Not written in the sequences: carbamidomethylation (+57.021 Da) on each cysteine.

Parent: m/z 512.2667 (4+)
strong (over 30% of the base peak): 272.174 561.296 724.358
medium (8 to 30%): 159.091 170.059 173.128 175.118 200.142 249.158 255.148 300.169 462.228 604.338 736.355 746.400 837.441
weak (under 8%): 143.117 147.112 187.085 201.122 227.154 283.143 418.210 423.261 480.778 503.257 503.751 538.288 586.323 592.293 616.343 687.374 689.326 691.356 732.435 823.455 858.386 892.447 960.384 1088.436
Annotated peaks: y1 = 175.118, y5 = 604.338, y6 = 732.435, y7^2 = 423.261, y8^2 = 480.778, y9^2 = 538.288, b7 = 858.386, y5-18 = 586.323
Ranking: {"LQDRDTEIDDLKTQLSR": "high, 90%"}
Monoisotopic mass: 2045.0389 Da; Bonds covered: 7 of 16; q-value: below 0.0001; From protein: Syntaphilin (Snph, Q80U23); Location: 100-116

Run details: The sample analysed here came from Mus musculus. Sample conditions: treatment: proximity labeling with Lamp1 bait. Peptides were produced with trypsin as the protease. Run on Q Exactive, fragmented with HCD.